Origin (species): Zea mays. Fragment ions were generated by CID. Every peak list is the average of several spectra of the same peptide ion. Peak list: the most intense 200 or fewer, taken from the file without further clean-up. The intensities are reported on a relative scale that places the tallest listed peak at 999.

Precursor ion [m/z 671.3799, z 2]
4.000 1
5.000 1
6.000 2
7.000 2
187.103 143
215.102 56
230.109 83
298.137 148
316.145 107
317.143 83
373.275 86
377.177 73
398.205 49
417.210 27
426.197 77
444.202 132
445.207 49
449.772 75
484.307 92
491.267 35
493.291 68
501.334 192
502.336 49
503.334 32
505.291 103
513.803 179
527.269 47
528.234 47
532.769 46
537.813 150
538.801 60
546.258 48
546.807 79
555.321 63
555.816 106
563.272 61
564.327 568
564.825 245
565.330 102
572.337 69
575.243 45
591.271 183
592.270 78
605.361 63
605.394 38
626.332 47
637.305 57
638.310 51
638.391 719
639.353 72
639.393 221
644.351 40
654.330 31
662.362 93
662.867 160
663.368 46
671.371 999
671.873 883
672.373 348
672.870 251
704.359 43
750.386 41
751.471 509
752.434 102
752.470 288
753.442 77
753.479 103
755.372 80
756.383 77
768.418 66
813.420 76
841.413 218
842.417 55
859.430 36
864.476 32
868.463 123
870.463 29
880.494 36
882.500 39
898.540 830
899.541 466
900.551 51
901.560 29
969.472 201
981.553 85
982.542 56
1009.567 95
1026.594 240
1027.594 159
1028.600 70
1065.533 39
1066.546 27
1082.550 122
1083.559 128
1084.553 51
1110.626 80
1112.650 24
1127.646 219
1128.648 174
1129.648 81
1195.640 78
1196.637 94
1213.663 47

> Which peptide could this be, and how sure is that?
DVTQFIHQLLK
Est. probability: 99%
Could also be: nothing close

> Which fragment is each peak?
671.371 → p^2
671.873 → p^2 M+1
898.540 → y7
638.391 → y5
564.327 → y9^2
751.471 → y6
899.541 → y7 M+1
672.373 → p^2 M+2
752.470 → y6 M+1
672.870 → p^2 M+3
564.825 → y9^2 M+1
1026.594 → y8
639.393 → y5 M+1
1127.646 → y9
841.413 → b7
969.472 → b8
501.334 → y4
591.271 → b5
513.803 → y8^2
1128.648 → y9 M+1
662.867 → p-NH3^2
1027.594 → y8 M+1
298.137 → b3-H2O
187.103 → a2
444.202 → b4
1083.559 → b9 M+1
1082.550 → b9
316.145 → b3
555.816 → y9-NH3^2
505.291 → y8-NH3^2
753.479 → y6 M+2
565.330 → y9^2 M+2
1009.567 → y8-NH3
1196.637 → b10 M+1
662.362 → p-H2O^2
484.307 → y4-NH3
373.275 → y3
230.109 → int TQ
1129.648 → y9 M+2
1110.626 → y9-NH3
592.270 → b5 M+1
1195.640 → b10
426.197 → b4-H2O
813.420 → a7
449.772 → y7^2
377.177 → int TQF
1028.600 → y8 M+2
555.321 → y9-H2O^2
563.272 → a5
215.102 → b2
842.417 → b7 M+1
900.551 → y7 M+2
1084.553 → b9 M+2
502.336 → y4 M+1
445.207 → b4 M+1
532.769 → b9-H2O^2
663.368 → p-NH3^2 M+1
704.359 → b6
1065.533 → b9-NH3
503.334 → y4 M+2
901.560 → y7 M+3
1066.546 → b9-NH3 M+1

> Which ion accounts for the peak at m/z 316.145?
m/z 316.145 is assigned as b3, that is, the first 3 residues (DVT), charge 1+.